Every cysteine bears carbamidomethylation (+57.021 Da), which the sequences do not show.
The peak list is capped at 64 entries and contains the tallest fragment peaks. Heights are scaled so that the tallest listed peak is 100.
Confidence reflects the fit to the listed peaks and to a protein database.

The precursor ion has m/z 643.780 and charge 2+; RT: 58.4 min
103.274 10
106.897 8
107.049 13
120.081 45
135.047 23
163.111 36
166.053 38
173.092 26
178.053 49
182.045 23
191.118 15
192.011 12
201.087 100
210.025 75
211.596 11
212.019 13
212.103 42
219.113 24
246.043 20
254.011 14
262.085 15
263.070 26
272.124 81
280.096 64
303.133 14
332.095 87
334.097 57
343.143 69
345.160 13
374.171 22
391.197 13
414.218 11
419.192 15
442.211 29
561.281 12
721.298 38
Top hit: AEAFFPNMVNM[Oxidation]
Estimated probability: 99%
Modifications: oxidation on M11
Molecular formula: C57H83N13O17S2
Calculated monoisotopic mass: 1285.5471 Da
Matched intensity: 49%
From protein: Protein-arginine deiminase type-4 (PADI4, Q9UM07)
Observed mass: 1285.545 Da
Order not fixed by the main ion series: A1-E2, P6-V9
Peak annotations:
imm. F	120.081
y1	166.053
a2	173.092
b2	201.087
y2-H2O	262.085
y2-NH3	263.070
b3	272.124
y2	280.096
int. PNM	343.143
int. NMV	345.160
a4	391.197
b4	419.192
int. PNMV	442.211
y6	721.298

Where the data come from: Enzyme used for proteolysis: trypsin. The peptide ions were fragmented by HCD; the mass spectrometer was Q Exactive.